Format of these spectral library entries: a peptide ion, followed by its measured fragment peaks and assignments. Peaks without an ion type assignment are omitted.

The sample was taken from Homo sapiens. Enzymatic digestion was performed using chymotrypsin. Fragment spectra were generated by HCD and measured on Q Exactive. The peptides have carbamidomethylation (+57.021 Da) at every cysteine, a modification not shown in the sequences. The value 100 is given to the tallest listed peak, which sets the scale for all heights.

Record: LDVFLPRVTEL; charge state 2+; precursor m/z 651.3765
120.081   22 = imm F
132.102   8 = y1
201.124   12 = a2
219.149   9 = internal VF-CO
229.118   36 = b2
231.097   3 = internal TE
233.165   5 = internal FL-CO
243.134   7 = y2-H2O
247.144   9 = internal VF
261.159   5 = internal FL
300.191   5 = a3
328.187   20 = b3
362.170   10 = internal DVF
447.260   7 = a4
475.257   7 = b4
583.317   6 = internal PRVTE
617.360   3 = y5
696.403   5 = y6-H2O
697.383   3 = y6-NH3
714.413   100 = y6
827.498   41 = y7
974.567   63 = y8
1041.619   4 = b9
1073.636   18 = y9
1188.665   12 = y10
Estimated confidence: confident